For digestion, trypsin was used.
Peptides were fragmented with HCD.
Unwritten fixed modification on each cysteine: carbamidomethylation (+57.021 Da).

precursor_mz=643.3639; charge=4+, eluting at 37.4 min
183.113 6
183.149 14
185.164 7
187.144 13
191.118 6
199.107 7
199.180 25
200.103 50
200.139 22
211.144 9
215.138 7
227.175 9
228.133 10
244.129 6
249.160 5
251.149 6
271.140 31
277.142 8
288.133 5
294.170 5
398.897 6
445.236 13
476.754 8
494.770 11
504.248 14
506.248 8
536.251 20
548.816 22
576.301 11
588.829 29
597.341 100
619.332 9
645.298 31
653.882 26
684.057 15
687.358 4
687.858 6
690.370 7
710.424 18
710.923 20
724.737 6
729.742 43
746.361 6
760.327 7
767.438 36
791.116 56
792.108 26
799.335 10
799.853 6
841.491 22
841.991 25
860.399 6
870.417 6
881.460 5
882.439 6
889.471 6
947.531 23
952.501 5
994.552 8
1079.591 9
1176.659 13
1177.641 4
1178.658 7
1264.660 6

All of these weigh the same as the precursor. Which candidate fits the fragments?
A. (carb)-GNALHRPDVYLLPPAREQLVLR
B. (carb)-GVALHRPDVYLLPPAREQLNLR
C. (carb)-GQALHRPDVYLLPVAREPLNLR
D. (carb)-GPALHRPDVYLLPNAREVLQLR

Choose B, (carb)-GVALHRPDVYLLPPAREQLNLR. The matched b and y ions number 2 for A, 16 for B, 0 for C and 0 for D.

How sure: almost certain
Ions assigned: 548.816 y9++; 597.341 y10++; 653.882 y11++; 710.424 y12++; 841.491 y14++; 947.531 y16++; 684.057 y17+++; 729.742 y18+++; 767.438 y19+++; 791.116 y20+++; 200.103 b2; 271.140 b3; 889.471 b8; 445.236 b8++; 494.770 b9++; 576.301 b10++; 1079.591 y9-NH3; 1176.659 y10-NH3; 588.829 y10-NH3++; 183.149 LP-CO internal; 199.180 LL-CO internal; 200.139 LN-CO internal; 211.144 LP internal; 227.175 LL internal; 228.133 LN internal; 251.149 LH internal; 294.170 HR internal; 506.248 HRPD internal; 710.923 y12++ 13C; 841.991 y14++ 13C